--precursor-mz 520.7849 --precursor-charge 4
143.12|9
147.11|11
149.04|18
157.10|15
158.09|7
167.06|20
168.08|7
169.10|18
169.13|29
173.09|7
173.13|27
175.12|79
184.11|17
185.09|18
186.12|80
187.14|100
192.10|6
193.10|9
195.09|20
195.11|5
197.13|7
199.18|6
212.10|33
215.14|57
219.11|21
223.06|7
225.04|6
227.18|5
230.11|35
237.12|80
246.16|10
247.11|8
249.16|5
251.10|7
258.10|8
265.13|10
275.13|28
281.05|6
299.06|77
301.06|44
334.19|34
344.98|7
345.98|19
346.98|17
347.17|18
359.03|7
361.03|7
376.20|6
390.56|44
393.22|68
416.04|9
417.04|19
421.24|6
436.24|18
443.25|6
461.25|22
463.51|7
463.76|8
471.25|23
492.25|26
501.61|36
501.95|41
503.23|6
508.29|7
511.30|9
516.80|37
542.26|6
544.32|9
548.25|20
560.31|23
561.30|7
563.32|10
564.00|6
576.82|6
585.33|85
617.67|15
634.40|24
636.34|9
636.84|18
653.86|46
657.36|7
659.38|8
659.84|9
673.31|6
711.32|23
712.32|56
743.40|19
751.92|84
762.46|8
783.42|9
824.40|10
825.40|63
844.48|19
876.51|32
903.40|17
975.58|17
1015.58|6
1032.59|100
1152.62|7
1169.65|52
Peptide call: GATYGKPVHHGVNQLKFAR
Probability: 0.99
Alternative assignments: none in contention
PTMs: none | Molecular formula: C94H146N30O24 | Theoretical neutral mass: 2079.1126 Da | Bonds covered: 13 of 18 | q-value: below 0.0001 | Order not shown by the fragments: G1-T3, G5-K6, P7-V8, L15-K16
Explained peaks: y9 (1032.59), y10++ (585.33), y13++ (751.92), int. GK (186.12), y1 (175.12), y3 (393.22), y10 (1169.65), y11++ (653.86), y10+++ (390.56), y13+++ M+1 (501.95), y9++ (516.80), y13+++ (501.61), b3 (230.11), int. PVH (334.19), b3-H2O (212.10), y7 (876.51), int. PV-CO (169.13), int. HH (275.13), y5 (634.40), int. PVHH (471.25), int. FA (219.11), int. HG (195.09), y15++ (844.48), y11+++ (436.24), y8 (975.58), y16+++ (617.67), int. GV (157.10), y2 (246.16), y15+++ (563.32), b13++ (659.84), y16++++ M+1 (463.76), y6 (762.46), y1-NH3 (158.09), y9-NH3++ (508.29), y10-NH3 (1152.62), y16++++ (463.51), int. AT (173.09), int. PV (197.13), y10-NH3++ (576.82), y3-NH3 (376.20)

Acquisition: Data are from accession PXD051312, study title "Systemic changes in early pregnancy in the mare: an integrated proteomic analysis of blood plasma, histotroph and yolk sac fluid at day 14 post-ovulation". Material from Equus caballus was analysed. Digestion: trypsin. Fragment ions were generated by HCD.